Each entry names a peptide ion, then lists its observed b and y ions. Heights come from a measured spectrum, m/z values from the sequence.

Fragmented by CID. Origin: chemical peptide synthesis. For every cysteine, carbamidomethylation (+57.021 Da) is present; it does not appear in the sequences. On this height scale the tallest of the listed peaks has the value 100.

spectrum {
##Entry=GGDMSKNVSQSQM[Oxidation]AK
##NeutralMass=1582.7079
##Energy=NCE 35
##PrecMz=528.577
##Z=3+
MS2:
218.150/4 [y2]
230.077/21 [b3]
247.126/4 [y4++]
288.626/1 [b6++]
290.642/7 [y5++]
345.647/26 [b7++]
354.671/18 [y6++]
361.118/18 [b4]
365.185/10 [y3]
395.182/17 [b8++]
398.187/72 [y7++]
438.698/29 [b9++]
448.150/61 [b5]
493.244/68 [y4]
502.727/62 [b10++]
504.743/21 [y9++]
546.243/19 [b11++]
568.790/43 [y10++]
576.245/8 [b6]
580.276/92 [y5]
610.272/6 [b12++]
612.306/100 [y11++]
677.826/51 [y12++]
690.288/39 [b7]
708.334/44 [y6]
719.308/18 [b14++]
735.340/43 [y13++]
763.851/6 [y14++]
789.356/57 [b8]
795.367/24 [y7]
876.388/11 [b9]
894.435/3 [y8]
1004.447/1 [b10]
}

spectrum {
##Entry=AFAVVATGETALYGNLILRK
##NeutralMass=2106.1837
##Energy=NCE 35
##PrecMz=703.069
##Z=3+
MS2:
219.113/7 [b2]
290.150/14 [b3]
303.214/2 [y2]
389.218/12 [b4]
416.298/3 [y3]
488.287/9 [b5]
488.801/3 [y8++]
529.382/1 [y4]
545.343/5 [y9++]
559.324/6 [b6]
631.385/4 [y11++]
642.466/5 [y5]
660.372/15 [b7]
695.906/2 [y12++]
717.393/2 [b8]
724.417/24 [y13++]
756.509/1 [y6]
774.941/23 [y14++]
810.459/54 [y15++]
813.531/2 [y7]
846.436/2 [b9]
859.994/100 [y16++]
909.528/37 [y17++]
945.046/68 [y18++]
947.483/6 [b10]
976.594/2 [y8]
981.046/2 [b19++]
1089.678/2 [y9]
}

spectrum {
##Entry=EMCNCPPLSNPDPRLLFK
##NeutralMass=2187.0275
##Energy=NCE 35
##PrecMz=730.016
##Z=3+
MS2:
387.255/5 [y6++]
493.295/8 [y8++]
520.349/3 [y4]
535.164/2 [b4]
550.317/11 [y9++]
593.833/10 [y10++]
695.195/4 [b5]
698.901/10 [y12++]
747.427/100 [y13++]
773.503/8 [y6]
827.443/18 [y14++]
884.464/16 [y15++]
964.479/10 [y16++]
985.583/2 [y8]
}

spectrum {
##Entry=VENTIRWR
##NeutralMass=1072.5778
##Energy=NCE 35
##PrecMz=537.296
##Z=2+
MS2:
175.119/13 [y1]
229.118/8 [b2]
315.695/2 [y4++]
343.161/2 [b3]
357.201/5 [b6++]
361.198/11 [y2]
366.219/5 [y5++]
423.241/100 [y6++]
444.209/6 [b4]
450.240/2 [b7++]
487.762/14 [y7++]
517.299/5 [y3]
557.293/2 [b5]
630.383/5 [y4]
713.394/13 [b6]
731.431/4 [y5]
845.474/6 [y6]
899.473/16 [b7]
}

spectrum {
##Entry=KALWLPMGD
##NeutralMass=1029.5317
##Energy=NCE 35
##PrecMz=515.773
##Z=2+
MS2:
191.066/10 [y2]
313.223/8 [b3]
322.107/3 [y3]
355.223/2 [b6++]
419.159/96 [y4]
449.254/9 [b8++]
499.303/87 [b4]
532.244/87 [y5]
612.387/100 [b5]
709.440/4 [b6]
718.323/13 [y6]
831.407/3 [y7]
840.480/31 [b7]
897.502/9 [b8]
}